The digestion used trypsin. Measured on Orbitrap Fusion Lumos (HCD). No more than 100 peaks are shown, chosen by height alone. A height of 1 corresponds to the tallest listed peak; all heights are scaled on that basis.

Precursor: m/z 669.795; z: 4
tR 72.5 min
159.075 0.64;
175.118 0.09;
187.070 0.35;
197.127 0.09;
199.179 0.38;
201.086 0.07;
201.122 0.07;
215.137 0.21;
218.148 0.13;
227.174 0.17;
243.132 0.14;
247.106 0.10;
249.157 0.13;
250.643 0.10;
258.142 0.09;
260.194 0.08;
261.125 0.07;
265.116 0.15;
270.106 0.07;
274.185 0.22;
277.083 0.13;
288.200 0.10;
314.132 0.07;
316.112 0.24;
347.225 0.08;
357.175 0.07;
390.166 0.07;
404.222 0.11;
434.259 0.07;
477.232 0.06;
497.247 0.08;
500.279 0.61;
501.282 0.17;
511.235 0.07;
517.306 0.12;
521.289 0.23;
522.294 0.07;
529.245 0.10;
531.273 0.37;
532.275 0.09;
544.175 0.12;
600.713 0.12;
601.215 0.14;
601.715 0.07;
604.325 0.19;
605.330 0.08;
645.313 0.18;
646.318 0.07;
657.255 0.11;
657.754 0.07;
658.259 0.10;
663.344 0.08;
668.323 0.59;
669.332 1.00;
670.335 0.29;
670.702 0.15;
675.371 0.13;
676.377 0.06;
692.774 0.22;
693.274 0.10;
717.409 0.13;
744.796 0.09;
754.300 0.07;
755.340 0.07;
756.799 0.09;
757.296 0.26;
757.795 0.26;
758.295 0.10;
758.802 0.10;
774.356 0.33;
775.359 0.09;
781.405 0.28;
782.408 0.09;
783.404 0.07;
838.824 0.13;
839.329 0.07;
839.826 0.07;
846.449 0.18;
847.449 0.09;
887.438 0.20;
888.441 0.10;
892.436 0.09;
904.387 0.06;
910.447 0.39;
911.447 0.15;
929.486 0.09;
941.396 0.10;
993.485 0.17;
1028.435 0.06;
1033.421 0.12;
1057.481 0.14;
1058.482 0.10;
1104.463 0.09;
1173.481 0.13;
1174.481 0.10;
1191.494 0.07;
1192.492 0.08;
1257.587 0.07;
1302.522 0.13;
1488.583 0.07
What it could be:
1. DAEYDLVHEMESSLM[+15.9949]ELM[+15.9949]SSSLK - 0.90
Calculated mass: 2675.1652 Da; Bonds covered: 10 of 22; Precursor neutral mass: 2675.151 Da; Stretches of unproven order: D1-A2, Y4-S12, S13-L14, L17-M18, L22-K23
Ion assignments: 159.08 -> a2 | 187.07 -> b2 | 260.19 -> y2 | 316.11 -> b3 | 347.23 -> y3 | 390.17 -> int. LM[+15.9949]E | 434.26 -> y4 | 497.25 -> y9-CH4SO 2+ | 521.29 -> y5 | 522.29 -> y5 13C | 529.25 -> y9 2+ | 604.33 -> y6-CH4SO | 605.33 -> y6-CH4SO 13C | 717.41 -> y7-CH4SO | 744.80 -> b13-H2O 2+ | 781.41 -> y7 | 782.41 -> y7 13C | 846.45 -> y8-CH4SO | 847.45 -> y8-CH4SO 13C | 892.44 -> y8-H2O | 910.45 -> y8 | 911.45 -> y8 13C | 993.49 -> y9-CH4SO | 1057.48 -> y9 | 1058.48 -> y9 13C | 1257.59 -> y11 | 1488.58 -> b13-H2O